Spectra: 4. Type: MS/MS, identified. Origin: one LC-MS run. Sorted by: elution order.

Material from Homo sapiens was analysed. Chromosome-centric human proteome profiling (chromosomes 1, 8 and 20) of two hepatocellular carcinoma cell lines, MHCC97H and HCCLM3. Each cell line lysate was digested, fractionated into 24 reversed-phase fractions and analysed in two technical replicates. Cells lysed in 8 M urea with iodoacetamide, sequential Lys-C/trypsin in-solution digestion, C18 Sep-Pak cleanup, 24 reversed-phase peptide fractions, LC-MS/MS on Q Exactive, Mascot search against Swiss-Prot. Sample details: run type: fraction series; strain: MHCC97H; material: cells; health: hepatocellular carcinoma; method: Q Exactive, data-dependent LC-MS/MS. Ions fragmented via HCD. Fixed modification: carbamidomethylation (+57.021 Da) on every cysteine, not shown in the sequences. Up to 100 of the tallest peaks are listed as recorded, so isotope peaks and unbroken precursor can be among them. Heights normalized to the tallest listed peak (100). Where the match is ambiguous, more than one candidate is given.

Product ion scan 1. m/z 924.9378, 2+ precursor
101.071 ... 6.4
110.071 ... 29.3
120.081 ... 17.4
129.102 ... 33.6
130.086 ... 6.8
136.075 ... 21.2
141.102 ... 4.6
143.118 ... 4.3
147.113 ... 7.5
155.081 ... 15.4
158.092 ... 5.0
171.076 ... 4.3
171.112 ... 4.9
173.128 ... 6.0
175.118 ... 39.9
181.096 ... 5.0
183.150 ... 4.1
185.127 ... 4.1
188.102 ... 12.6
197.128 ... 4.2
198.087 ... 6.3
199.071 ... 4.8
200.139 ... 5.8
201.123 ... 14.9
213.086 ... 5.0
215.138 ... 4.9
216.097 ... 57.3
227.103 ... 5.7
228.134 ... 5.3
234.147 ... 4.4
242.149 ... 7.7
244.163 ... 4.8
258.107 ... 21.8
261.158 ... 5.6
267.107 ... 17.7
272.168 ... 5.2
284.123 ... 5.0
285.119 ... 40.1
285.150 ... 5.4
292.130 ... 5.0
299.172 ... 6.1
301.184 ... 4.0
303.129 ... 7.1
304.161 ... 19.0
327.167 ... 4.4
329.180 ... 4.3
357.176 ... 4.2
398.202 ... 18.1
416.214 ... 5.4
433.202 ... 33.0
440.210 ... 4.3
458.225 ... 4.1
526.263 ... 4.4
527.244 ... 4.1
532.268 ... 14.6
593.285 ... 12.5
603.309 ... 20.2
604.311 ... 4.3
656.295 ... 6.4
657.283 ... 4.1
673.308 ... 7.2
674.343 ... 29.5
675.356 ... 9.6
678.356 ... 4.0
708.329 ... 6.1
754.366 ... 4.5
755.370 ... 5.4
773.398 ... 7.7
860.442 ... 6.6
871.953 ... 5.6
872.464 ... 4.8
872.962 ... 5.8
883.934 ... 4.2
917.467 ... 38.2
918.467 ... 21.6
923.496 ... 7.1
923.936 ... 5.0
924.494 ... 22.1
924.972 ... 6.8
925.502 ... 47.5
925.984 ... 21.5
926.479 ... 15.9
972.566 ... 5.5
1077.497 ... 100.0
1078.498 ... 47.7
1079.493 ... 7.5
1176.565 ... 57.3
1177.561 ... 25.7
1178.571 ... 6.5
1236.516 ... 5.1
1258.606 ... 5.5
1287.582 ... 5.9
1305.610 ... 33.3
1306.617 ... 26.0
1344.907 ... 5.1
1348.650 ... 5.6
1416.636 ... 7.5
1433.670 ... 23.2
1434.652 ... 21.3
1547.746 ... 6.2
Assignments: 175.12 y1+ +R | 304.16 y2+ +E | 433.20 y3+ +E | 532.27 y4+ +V | 603.31 y5+ +A | 674.34 y6+ +A | 860.44 y8+ +SV | 917.47 y9+ +G | 1077.50 y10+ +C | 1176.57 y11+ +V | 1305.61 y12+ +E | 1433.67 y13+ +Q | 216.10 b2+ +NT | 303.13 b3+ +S | 416.21 b4+ +L | 673.31 b6+ +QE | 158.09 y1-NH3+ | 1287.58 y12-H2O+ | 1416.64 y13-NH3+ | 708.33 y13-H2O++ | 198.09 b2-H2O+ | 199.07 b2-NH3+ | 285.12 b3-H2O+ | 398.20 b4-H2O+ | 526.26 b5-H2O+ | 527.24 b5-NH3+ | 656.30 b6-NH3+ | 754.37 b7-H2O+ | 188.10 a2+ | 143.12 int VA-CO | 171.11 int VA | 173.13 int SL-CO | 201.12 int SL | 242.15 int LQ | 258.11 int QE | 329.18 int SLQ | 357.18 int QEV | 458.23 int SLQE | 101.07 immonium Q | 604.31 y5+ iso1 | 918.47 y9+ iso1 | 1078.50 y10+ iso1 | 1079.49 y10+ iso2 | 1177.56 y11+ iso1 | 1178.57 y11+ iso2 | 1306.62 y12+ iso1
Best match: NTSLQEVCGSVAAVEER
Confidence: confident
Mods: only the fixed ones; Source protein: Interleukin-1 receptor-associated kinase-like 2 (IRAK2, O43187)

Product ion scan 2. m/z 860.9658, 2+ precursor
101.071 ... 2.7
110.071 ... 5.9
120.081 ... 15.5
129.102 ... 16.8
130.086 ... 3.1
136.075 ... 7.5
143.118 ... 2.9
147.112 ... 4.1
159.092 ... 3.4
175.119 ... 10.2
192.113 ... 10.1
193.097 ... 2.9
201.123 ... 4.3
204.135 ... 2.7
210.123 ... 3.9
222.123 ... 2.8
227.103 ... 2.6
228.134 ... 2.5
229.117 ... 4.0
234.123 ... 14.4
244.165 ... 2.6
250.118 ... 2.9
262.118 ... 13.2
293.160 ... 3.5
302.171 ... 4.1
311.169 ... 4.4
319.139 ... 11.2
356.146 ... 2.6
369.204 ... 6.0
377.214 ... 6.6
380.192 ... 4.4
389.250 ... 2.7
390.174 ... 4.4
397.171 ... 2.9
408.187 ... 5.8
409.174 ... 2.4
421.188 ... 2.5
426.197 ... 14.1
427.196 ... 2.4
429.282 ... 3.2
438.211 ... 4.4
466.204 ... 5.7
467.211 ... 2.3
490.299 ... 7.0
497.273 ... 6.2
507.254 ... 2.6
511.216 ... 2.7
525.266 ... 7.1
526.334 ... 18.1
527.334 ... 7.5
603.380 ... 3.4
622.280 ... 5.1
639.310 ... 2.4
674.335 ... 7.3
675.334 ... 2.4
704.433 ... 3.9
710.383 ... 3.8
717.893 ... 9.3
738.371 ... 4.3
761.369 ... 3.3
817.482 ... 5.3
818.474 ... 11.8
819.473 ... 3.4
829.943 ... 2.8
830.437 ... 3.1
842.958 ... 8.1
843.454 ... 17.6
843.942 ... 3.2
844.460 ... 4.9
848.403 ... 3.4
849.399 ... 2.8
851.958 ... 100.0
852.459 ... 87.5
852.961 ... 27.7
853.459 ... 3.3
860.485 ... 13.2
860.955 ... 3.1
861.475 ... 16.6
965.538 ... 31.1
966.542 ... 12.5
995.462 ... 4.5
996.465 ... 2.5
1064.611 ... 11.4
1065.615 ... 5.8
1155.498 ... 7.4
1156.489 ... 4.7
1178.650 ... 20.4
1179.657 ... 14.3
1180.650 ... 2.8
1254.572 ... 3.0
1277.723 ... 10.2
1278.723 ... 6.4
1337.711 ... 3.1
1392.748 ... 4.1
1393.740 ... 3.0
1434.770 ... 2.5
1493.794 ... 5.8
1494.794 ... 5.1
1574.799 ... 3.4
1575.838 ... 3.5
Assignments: 175.12 y1+ +R | 377.21 y3+ +TT | 490.30 y4+ +L | 603.38 y5+ +I | 704.43 y6+ +T | 818.47 y7+ +N | 965.54 y8+ +F | 1064.61 y9+ +V | 1178.65 y10+ +N | 1277.72 y11+ +V | 1392.75 y12+ +D | 1493.79 y13+ +T | 228.13 b2+ +(ac)-KG | 210.12 b2-H2O+ | 311.17 b3-H2O+ | 426.20 b4-H2O+ | 525.27 b5-H2O+ | 639.31 b6-H2O+ | 738.37 b7-H2O+ | 143.12 a1+ | 851.96 prec-H2O++ | 234.12 int FN-CO | 262.12 int FN | 120.08 immonium F | 427.20 b4-H2O+ iso1 | 819.47 y7+ iso1 | 852.46 prec-H2O++ iso1 | 852.96 prec-H2O++ iso2 | 853.46 prec-H2O++ iso3 | 966.54 y8+ iso1 | 1065.62 y9+ iso1 | 1179.66 y10+ iso1 | 1180.65 y10+ iso2 | 1278.72 y11+ iso1 | 1393.74 y12+ iso1 | 1494.79 y13+ iso1
Best match: (ac)-KGTDVNVFNTILTTR
Confidence: confident
Mods: acetylation on the N-terminus; Source protein: Annexin A1 (ANXA1, P04083)

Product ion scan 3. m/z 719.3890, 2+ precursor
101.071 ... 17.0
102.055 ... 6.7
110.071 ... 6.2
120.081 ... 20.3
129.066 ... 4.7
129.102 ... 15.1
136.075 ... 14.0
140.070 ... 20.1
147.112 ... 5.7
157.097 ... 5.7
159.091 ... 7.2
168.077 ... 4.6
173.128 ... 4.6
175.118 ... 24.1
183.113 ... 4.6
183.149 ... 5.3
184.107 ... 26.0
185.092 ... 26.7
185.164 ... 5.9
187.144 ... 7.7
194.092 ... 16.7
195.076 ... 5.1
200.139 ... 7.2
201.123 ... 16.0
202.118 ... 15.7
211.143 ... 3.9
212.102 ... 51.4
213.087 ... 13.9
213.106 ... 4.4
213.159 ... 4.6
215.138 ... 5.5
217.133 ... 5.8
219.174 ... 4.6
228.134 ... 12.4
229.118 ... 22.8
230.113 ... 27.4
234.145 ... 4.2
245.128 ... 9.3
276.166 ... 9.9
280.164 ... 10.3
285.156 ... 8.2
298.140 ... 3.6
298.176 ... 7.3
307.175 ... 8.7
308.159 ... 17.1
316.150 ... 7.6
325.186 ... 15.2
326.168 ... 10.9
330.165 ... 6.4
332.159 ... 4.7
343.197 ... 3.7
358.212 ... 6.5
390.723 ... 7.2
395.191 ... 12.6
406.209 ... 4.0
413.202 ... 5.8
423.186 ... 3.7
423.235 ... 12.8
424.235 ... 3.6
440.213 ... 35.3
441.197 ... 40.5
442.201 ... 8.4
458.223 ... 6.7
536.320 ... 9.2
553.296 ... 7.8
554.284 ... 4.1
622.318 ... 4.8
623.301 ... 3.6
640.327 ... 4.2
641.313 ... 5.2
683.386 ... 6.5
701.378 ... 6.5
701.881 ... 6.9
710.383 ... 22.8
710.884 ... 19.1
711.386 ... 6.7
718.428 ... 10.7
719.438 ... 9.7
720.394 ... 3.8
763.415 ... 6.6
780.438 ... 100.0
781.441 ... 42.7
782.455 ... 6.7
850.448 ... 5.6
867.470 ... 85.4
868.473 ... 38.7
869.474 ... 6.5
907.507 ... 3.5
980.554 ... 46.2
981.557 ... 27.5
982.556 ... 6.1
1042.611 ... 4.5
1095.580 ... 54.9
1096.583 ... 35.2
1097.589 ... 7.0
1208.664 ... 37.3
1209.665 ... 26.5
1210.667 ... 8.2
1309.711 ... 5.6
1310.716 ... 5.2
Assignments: 175.12 y1+ +R | 276.17 y2+ +T | 423.24 y3+ +F | 536.32 y4+ +L | 683.39 y5+ +F | 780.44 y6+ +P | 390.72 y6++ | 867.47 y7+ +S | 980.55 y8+ +L | 1095.58 y9+ +D | 1208.66 y10+ +I | 1309.71 y11+ +T | 230.11 b2+ +QT | 343.20 b3+ +I | 458.22 b4+ +D | 406.21 y3-NH3+ | 763.42 y6-NH3+ | 850.45 y7-NH3+ | 212.10 b2-H2O+ | 213.09 b2-NH3+ | 325.19 b3-H2O+ | 326.17 b3-NH3+ | 440.21 b4-H2O+ | 441.20 b4-NH3+ | 553.30 b5-H2O+ | 554.28 b5-NH3+ | 640.33 b6-H2O+ | 641.31 b6-NH3+ | 101.07 a1+ | 202.12 a2+ | 710.38 prec-H2O++ | 157.10 int SP-CO | 173.13 int LS-CO | 183.11 int LS-H2O | 185.09 int SP | 187.14 int TI-CO | 201.12 int LS | 215.14 int TI | 217.13 int PF-CO | 229.12 int ID | 245.13 int PF | 280.16 int LSP-H2O | 298.14 int DLS-H2O | 298.18 int LSP | 316.15 int DLS | 330.17 int TID | 332.16 int SPF | 358.21 int PFL | 413.20 int DLSP | 120.08 immonium F | 213.11 b2-H2O+ iso1 | 424.24 y3+ iso1 | 442.20 b4-NH3+ iso1 | 710.88 prec-H2O++ iso1 | 711.39 prec-H2O++ iso2 | 781.44 y6+ iso1 | 868.47 y7+ iso1 | 869.47 y7+ iso2 | 981.56 y8+ iso1 | 982.56 y8+ iso2 | 1096.58 y9+ iso1 | 1097.59 y9+ iso2 | 1209.67 y10+ iso1 | 1210.67 y10+ iso2 | 1310.72 y11+ iso1
Best match: QTIDLSPFLFTR
Confidence: confident
Mods: none; Source protein: FAD-dependent oxidoreductase domain-containing protein 1 (FOXRED1, Q96CU9)

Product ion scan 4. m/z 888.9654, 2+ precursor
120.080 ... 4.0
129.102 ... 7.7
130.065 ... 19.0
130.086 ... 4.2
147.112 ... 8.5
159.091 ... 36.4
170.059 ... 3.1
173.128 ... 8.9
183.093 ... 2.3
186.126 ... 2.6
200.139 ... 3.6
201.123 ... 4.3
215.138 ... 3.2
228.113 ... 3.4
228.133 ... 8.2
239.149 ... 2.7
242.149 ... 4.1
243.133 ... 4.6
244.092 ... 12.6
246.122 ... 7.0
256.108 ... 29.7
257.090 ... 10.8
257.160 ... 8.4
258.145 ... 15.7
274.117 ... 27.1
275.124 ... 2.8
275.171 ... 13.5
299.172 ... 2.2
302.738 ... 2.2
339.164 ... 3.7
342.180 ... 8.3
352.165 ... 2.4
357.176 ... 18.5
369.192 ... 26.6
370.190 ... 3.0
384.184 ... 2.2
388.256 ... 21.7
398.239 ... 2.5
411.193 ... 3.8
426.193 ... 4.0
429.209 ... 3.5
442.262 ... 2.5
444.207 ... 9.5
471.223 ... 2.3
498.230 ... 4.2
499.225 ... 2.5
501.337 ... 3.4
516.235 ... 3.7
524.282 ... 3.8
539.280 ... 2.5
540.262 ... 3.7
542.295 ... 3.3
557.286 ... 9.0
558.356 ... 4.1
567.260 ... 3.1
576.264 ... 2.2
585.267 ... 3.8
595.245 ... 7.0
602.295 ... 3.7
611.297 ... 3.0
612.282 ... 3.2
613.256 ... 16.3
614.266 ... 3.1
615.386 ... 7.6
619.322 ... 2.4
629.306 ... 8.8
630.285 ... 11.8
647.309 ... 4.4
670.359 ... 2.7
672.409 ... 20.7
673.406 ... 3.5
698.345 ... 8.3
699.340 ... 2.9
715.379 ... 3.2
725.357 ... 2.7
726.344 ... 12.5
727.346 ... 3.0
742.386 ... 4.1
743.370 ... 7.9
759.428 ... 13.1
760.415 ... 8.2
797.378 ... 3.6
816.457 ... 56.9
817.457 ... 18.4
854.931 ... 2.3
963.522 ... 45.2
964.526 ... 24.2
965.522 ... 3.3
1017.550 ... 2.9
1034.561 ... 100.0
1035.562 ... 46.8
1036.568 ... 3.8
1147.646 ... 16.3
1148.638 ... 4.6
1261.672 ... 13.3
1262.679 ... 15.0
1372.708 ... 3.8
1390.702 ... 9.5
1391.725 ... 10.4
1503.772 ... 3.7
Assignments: 147.11 y1+ +K | 275.17 y2+ +Q | 388.26 y3+ +L | 501.34 y4+ +L | 558.36 y5+ +G | 615.39 y6+ +G | 672.41 y7+ +G | 759.43 y8+ +S | 816.46 y9+ +G | 963.52 y10+ +F | 1034.56 y11+ +A | 1147.65 y12+ +I | 1261.67 y13+ +N | 274.12 b2+ +WS | 516.24 b4+ +IE | 630.29 b5+ +N | 743.37 b6+ +I | 129.10 y1-H2O+ | 130.09 y1-NH3+ | 257.16 y2-H2O+ | 258.15 y2-NH3+ | 1372.71 y14-H2O+ | 256.11 b2-H2O+ | 369.19 b3-H2O+ | 498.23 b4-H2O+ | 612.28 b5-H2O+ | 613.26 b5-NH3+ | 725.36 b6-H2O+ | 726.34 b6-NH3+ | 797.38 b7-NH3+ | 246.12 a2+ | 602.30 a5+ | 715.38 a6+ | 173.13 int SI-CO | 200.14 int NI-CO | 201.12 int SI | 215.14 int IE-CO | 228.13 int NI | 242.15 int LQ | 243.13 int IE | 244.09 int EN | 299.17 int NIA | 339.16 int IEN-H2O | 357.18 int IEN | 444.21 int SIEN | 120.08 immonium F | 159.09 immonium W | 275.12 b2+ iso1 | 673.41 y7+ iso1 | 727.35 b6-NH3+ iso1 | 817.46 y9+ iso1 | 964.53 y10+ iso1 | 965.52 y10+ iso2 | 1035.56 y11+ iso1 | 1036.57 y11+ iso2 | 1262.68 y13+ iso1
Best match: WSIENIAFGSGGGLLQK
Confidence: confident
Mods: none; Source protein: Nicotinamide phosphoribosyltransferase (NAMPT, P43490)